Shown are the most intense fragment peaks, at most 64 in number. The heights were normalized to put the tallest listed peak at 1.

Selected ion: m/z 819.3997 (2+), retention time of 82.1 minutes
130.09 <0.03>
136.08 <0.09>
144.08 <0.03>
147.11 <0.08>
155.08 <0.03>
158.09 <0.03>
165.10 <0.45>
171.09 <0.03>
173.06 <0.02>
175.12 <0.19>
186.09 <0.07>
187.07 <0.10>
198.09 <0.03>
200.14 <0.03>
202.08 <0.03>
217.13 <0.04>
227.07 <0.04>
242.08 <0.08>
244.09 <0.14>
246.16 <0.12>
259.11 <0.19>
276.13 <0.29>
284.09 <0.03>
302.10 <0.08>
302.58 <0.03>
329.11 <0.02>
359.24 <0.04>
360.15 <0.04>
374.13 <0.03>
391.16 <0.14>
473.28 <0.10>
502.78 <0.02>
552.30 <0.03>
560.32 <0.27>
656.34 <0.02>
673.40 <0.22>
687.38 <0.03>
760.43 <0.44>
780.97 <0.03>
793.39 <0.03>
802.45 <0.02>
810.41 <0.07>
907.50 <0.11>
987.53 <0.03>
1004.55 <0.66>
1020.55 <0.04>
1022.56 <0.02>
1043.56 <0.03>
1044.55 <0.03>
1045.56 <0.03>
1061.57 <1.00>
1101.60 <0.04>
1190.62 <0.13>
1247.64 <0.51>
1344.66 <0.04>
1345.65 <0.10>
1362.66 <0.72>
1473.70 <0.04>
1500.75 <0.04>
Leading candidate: FQDGEGPFSLSNIAR
Estimated confidence: 0.99
Molecular formula: C72H108N20O24; Monoisotopic mass: 1636.7845 Da; Precursor mass error: +0.2 ppm; Intensity explained: 78%; Bonds covered: 13 of 14; From protein: Hydroxymethylglutaryl-CoA synthase (KK1_013566, A0A151TJL5); Protein's organism: Cajanus cajan; Measured neutral mass: 1636.785 Da; Order not fixed by the main ion series: F1-Q2
Peak assignments: y1 (175.12), y2 (246.16), y3 (359.24), y4 (473.28), y5 (560.32), y6 (673.40), y7 (760.43), y8 (907.50), y9 (1004.55), y9++ (502.78), y10 (1061.57), y11 (1190.62), y12 (1247.64), y13 (1362.66), b2 (276.13), b3 (391.16), y1-NH3 (158.09), y9-NH3 (987.53), y10-H2O (1043.56), y10-NH3 (1044.55), y13-H2O (1344.66), y14-NH3 (1473.70), b2-NH3 (259.11), b3-NH3 (374.13), int(GP) (155.08), int(DG) (173.06), int(GE) (187.07), int(SN) (202.08), int(QD) (244.09), int(DGE-H2O) (284.09), int(DGE) (302.10)

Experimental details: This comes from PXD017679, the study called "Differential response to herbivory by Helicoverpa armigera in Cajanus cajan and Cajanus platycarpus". The specimen is from Cajanus cajan. Leaf protein extraction, FASP digestion with trypsin, C18 stage-tip cleanup, LC-MS/MS on Q Exactive HF. Conditions of this sample: material: leaf. The proteins had been digested by trypsin. The measurements were made on Q Exactive HF.